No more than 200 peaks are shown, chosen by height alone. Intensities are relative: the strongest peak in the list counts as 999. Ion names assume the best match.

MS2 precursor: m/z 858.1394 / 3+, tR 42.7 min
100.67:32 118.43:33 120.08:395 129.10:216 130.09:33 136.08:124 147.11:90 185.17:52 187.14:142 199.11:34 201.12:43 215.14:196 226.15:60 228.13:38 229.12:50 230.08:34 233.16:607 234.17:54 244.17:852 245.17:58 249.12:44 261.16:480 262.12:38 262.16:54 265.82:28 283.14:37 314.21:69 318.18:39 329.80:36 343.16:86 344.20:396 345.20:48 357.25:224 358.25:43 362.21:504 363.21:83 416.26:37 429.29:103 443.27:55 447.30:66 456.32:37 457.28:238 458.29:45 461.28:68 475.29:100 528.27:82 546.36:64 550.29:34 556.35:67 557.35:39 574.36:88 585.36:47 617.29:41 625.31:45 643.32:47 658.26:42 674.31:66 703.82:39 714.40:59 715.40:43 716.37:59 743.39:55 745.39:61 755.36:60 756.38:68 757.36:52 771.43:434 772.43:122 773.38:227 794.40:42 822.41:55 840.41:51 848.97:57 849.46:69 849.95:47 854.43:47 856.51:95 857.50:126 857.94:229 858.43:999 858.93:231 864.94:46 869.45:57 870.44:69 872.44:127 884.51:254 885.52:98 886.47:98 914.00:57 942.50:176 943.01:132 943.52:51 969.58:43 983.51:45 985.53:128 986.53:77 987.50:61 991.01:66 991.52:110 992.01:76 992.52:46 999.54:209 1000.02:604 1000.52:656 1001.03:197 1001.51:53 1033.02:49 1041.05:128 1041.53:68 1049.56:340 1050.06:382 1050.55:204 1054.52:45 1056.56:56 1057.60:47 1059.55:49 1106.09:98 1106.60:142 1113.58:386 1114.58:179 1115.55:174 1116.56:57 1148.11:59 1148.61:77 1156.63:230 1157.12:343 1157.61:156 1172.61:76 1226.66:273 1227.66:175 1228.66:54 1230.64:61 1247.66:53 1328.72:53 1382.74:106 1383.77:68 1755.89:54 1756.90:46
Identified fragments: 120.08 = immonium F | 129.10 = y1-18 | 130.09 = y1-17 | 147.11 = y1 | 187.14 = int TL-28 | 201.12 = int DL-28 | 215.14 = int TL | 226.15 = y2-18 | 228.13 = int LN | 229.12 = int DL | 230.08 = int ND | 233.16 = a2 | 234.17 = a2 isotope | 244.17 = y2 | 245.17 = y2 isotope | 249.12 = int FT | 261.16 = b2 | 262.16 = b2 isotope | 314.21 = int TLV | 343.16 = int LND | 344.20 = b3-18 | 345.20 = b3-18 isotope | 357.25 = y3 | 358.25 = y3 isotope | 362.21 = b3 | 363.21 = b3 isotope | 447.30 = a4 | 456.32 = y4 | 457.28 = b4-18 | 458.29 = b4-18 isotope | 461.28 = int FTLV | 475.29 = b4 | 546.36 = a5 | 556.35 = b5-18 | 557.35 = b5-18 isotope | 574.36 = b5 | 585.36 = y5 | 714.40 = y6 | 715.40 = y6 isotope | 771.43 = y7 | 772.43 = y7 isotope | 849.95 = y16^2+ | 884.51 = y8 | 885.52 = y8 isotope | 914.00 = y17^2+ | 942.50 = y18^2+ | 943.01 = y18^2+ isotope | 985.53 = b19-18^2+ | 991.01 = y19-18^2+ | 991.52 = y19-17^2+ | 992.01 = y19-17^2+ isotope | 992.52 = y19-17^2+ 2nd isotope | 999.54 = y9 | 1000.02 = y19^2+ | 1000.52 = y19^2+ isotope | 1001.03 = y19^2+ 2nd isotope | 1041.05 = y20-17^2+ | 1049.56 = y20^2+ | 1050.06 = y20^2+ isotope | 1106.09 = y21^2+ | 1106.60 = y21^2+ isotope | 1113.58 = y10 | 1114.58 = y10 isotope | 1148.11 = y22-17^2+ | 1148.61 = y22-17^2+ isotope | 1156.63 = y22^2+ | 1172.61 = b11-18 | 1226.66 = y11 | 1227.66 = y11 isotope | 1228.66 = y11 2nd isotope | 1230.64 = b12-17 | 1247.66 = b12 | 1328.72 = b13-18 | 1382.74 = y13
Call: LFTLVN(deam)GKTSQGVLNDLGEEVLPK [secure, 99%]
Modified residues: deamidation on N6; Calculated monoisotopic mass: 2571.3796 Da; Species: Cellulophaga lytica

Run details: Species listed for the study: Cellulophaga lytica and Pseudosulfitobacter pseudonitzschiae. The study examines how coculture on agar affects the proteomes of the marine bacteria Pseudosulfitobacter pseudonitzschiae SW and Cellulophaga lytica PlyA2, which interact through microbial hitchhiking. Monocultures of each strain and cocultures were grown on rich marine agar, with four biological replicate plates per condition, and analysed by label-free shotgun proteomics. Sample details: material: cells from agar colonies; medium: RMAR agar (1.2% agar). The peptides result from digestion with trypsin. Measured on Orbitrap Exploris 480 (HCD).